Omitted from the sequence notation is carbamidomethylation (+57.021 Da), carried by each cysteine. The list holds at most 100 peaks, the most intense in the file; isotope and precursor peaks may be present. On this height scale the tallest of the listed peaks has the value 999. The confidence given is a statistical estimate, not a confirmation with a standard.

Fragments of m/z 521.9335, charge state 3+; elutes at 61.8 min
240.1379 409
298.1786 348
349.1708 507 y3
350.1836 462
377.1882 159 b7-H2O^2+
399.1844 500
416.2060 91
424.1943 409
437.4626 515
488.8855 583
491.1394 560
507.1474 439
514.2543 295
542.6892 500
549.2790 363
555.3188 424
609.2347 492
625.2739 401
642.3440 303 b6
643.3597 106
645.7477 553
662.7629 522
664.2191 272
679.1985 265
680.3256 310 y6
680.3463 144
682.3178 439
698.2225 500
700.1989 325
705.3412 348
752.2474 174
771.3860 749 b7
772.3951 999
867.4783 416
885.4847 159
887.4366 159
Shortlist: {"KPSELSELMSISDK": "90%"}
PTMs: none | Monoisotopic mass: 1562.7862 Da | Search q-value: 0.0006 | Observed mass: 1562.779 Da | Order taken from the database: K1-S6, M9-I11, S12-K14

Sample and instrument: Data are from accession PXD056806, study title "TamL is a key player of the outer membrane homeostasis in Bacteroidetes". The biological source of the sample is Flavobacterium johnsoniae. Sample conditions: medium: CYE medium. Protease: trypsin. Data acquired on timsTOF Pro.